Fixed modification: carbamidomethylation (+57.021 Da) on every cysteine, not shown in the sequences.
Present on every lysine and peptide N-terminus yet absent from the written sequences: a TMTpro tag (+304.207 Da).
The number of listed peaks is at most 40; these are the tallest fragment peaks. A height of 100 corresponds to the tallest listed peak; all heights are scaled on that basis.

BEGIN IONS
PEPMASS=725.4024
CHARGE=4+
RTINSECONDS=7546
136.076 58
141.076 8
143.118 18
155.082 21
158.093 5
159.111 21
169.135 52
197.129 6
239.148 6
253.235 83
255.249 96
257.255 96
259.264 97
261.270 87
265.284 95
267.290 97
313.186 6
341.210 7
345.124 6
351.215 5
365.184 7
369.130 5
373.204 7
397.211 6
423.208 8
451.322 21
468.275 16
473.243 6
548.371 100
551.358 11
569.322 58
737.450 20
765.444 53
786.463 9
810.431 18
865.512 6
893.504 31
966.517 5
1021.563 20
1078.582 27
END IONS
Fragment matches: [(451.322, "y1 +K"), (548.371, "y2 +P"), (468.275, "b1 +Y"), (569.322, "b2 +T"), (765.444, "b4 +PV"), (893.504, "b5 +Q"), (1021.563, "b6 +Q"), (1078.582, "b7 +G"), (737.450, "a4"), (865.512, "a5"), (136.076, "immonium Y")]
Candidate: YTPVQQGPVGISVTYGGDNIPK
P(correct): 0.90
Precursor mass error: +0.7 ppm | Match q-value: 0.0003

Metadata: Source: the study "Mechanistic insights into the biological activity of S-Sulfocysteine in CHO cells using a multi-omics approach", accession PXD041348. The sample derives from Cricetulus griseus. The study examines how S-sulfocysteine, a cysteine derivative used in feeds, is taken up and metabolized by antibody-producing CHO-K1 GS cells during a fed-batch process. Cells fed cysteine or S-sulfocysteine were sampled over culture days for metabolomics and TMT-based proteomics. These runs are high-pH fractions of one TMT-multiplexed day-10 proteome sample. Recorded for this sample: run type: fraction series; strain: CHO-K1 GS; material: cells; extract: tryptic peptides, high pH reversed-phase fraction; fraction: fraction 3. The enzyme used for digestion was trypsin. Instrument for these spectra: timsTOF Pro.